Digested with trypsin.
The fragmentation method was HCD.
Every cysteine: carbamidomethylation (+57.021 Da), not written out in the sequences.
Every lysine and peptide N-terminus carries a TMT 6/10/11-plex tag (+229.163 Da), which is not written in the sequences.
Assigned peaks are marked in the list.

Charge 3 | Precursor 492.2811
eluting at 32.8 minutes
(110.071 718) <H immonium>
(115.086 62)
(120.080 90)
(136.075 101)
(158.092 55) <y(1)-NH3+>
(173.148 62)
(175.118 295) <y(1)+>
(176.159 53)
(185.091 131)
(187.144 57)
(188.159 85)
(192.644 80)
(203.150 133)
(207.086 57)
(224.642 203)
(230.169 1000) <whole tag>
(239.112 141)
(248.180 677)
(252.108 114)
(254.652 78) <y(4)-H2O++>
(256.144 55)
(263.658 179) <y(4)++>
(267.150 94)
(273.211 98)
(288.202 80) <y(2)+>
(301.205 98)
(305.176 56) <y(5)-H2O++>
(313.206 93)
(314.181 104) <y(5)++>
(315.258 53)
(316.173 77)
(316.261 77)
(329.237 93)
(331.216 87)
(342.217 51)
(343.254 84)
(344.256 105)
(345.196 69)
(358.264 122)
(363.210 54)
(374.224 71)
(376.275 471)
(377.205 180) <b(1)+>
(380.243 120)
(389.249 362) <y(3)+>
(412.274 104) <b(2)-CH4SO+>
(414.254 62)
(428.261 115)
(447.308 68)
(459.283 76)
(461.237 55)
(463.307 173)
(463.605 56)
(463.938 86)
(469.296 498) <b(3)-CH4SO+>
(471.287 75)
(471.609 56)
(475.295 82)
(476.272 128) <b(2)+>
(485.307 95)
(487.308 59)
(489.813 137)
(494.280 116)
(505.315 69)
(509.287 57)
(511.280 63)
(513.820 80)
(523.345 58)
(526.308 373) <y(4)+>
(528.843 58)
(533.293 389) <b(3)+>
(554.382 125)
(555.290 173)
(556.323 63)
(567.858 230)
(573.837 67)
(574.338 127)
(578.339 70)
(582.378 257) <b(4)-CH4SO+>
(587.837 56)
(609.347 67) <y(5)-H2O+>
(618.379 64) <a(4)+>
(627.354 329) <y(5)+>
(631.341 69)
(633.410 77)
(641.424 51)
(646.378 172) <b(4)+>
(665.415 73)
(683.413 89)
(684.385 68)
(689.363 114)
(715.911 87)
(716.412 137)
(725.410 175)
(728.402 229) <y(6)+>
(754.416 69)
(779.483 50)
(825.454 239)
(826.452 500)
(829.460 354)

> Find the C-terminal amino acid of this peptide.
Arginine [R].

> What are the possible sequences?
M(ox)VGLTTTHTLR
How sure: 99%
Other contenders: none close

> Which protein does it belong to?
EPM2A-interacting protein 1 (EPM2AIP1, Q7L775, Homo sapiens), residues 241 to 251 (not unique: other genes encoding it, 1).